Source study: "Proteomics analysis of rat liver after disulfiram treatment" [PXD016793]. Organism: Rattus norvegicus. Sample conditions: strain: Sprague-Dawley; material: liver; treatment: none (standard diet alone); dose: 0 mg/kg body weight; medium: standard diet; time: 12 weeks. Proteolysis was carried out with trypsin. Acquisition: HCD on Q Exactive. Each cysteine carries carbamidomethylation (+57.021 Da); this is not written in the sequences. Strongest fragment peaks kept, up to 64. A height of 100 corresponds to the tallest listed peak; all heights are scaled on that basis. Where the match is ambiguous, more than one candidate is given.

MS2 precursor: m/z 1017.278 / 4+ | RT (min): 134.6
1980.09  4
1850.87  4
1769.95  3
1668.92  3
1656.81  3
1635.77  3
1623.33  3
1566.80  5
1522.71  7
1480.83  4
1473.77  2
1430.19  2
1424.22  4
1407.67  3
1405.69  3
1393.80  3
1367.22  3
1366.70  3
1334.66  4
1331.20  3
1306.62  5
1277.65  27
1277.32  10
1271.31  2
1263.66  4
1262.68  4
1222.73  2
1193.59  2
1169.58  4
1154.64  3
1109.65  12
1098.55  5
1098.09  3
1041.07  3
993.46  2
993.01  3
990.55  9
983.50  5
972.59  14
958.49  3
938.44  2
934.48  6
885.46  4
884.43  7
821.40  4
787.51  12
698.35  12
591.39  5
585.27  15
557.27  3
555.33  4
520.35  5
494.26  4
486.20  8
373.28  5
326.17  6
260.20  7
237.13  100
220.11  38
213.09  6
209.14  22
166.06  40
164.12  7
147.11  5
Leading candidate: VHPDLCVIWVDAHTDINTPLTTSSGNLHGQPVAFLLK
Confidence: firm, 99%
Other possibilities: none found
Elemental formula: C183H285N49O54S | Cleavages seen: 25 of 36 | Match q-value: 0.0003 | Species: Rattus norvegicus | Precursor neutral mass: 4065.083 Da
Peak labels:
- 147.11: y1
- 209.14: a2
- 213.09: PD internal
- 237.13: b2
- 260.20: y2
- 326.17: PDL internal
- 373.28: y3
- 486.20: PDLC internal
- 520.35: y4
- 555.33: y10^2+
- 585.27: PDLCV internal
- 591.39: y5
- 698.35: PDLCVI internal
- 787.51: y7
- 821.40: b7
- 934.48: b8
- 972.59: y9
- 990.55: y19^2+
- 1041.07: y20^2+
- 1098.09: y21^2+
- 1109.65: y10
- 1154.64: y22^2+
- 1222.73: y11
- 1262.68: y24^2+
- 1277.32: y35^3+
- 1277.65: y35^3+ isotope
- 1331.20: y25^2+
- 1334.66: b11
- 1393.80: y13
- 1405.69: b12
- 1424.22: y27^2+
- 1473.77: y28^2+
- 1480.83: y14
- 1566.80: y29^2+
- 1623.33: y30^2+
- 1668.92: y16
- 1769.95: y17
- 1980.09: y19